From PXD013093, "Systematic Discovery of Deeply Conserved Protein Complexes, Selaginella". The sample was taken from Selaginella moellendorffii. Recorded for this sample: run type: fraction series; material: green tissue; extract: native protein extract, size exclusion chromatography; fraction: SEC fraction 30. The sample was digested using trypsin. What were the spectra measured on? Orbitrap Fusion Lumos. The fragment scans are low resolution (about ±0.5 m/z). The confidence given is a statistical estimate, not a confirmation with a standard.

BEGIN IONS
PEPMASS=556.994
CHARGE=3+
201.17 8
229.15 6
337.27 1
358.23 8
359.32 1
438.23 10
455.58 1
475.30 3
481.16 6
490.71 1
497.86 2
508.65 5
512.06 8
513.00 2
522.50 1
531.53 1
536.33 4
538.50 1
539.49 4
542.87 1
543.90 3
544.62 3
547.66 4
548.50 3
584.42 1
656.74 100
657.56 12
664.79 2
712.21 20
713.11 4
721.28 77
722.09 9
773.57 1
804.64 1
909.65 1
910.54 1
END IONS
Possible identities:
1) DIEPQAPVHVILIPK (confidence 0.99)
Modifications: none
Molecular formula: C78H129N19O21
Share of listed intensity explained: 76%
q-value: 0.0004
Order not fixed by the main ion series: D1-I2, P4-A6, P7-K15
Fragment matches: 201.17 -> a2, 229.15 -> b2, 358.23 -> b3, 359.32 -> b3 13C, 438.23 -> y12+++ or b4-NH3, 481.16 -> y13+++, 508.65 -> y9++, 656.74 -> y12++ or b12++, 712.21 -> y13-H2O++, 721.28 -> y13++